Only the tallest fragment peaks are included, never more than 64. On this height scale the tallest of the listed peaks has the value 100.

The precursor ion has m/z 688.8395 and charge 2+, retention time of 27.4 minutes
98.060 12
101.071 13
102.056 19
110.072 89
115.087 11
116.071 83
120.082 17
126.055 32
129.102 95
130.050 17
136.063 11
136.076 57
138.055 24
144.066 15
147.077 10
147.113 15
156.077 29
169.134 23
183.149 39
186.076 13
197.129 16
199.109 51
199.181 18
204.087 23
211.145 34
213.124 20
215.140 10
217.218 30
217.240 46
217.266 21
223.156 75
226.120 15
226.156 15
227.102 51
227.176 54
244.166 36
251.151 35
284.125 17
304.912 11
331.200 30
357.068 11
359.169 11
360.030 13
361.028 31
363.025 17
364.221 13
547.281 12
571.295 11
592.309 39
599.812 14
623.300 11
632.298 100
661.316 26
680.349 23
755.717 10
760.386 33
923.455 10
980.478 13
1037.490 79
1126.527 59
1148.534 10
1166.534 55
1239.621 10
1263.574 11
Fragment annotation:
y1 +K: 147.11
y2 +P: 244.17
y3 +S: 331.20
y5 +TD: 547.28
y6 +N: 661.32
y7 +V: 760.39
y8 +Y: 923.46
y9 +G: 980.48
y10 +G: 1037.49
y11 +E: 1166.53
y12 +P: 1263.57
y12 2+: 632.30
b2 +LP: 211.15
y1-H2O: 129.10
y2-H2O: 226.16
y11-H2O: 1148.53
y12-H2O 2+: 623.30
a2: 183.15
PEG internal: 284.13
E immonium: 102.06
Y immonium: 136.08
Sequences that fit: {"LPEGGYVNTDSPK": "99%"}
PTMs: none; Elemental formula: C60H93N15O22; Theoretical neutral mass: 1375.6620 Da; Precursor mass error: +1.8 ppm; Matched intensity: 39%; Observed mass: 1375.664 Da; Order not fixed by the main ion series: T9-D10

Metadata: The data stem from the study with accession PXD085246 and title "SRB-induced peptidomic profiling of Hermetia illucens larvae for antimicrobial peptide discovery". Organism(s): Hermetia illucens. Sample conditions: material: whole larvae; time: fifth-instar larvae, 24 h after challenge; treatment: untreated control; extract: 8 M urea lysate, ultrafiltration filtrate (peptides). No protease digestion was performed before the peptides were measured. How were the spectra acquired? On Q Exactive HF-X, using HCD.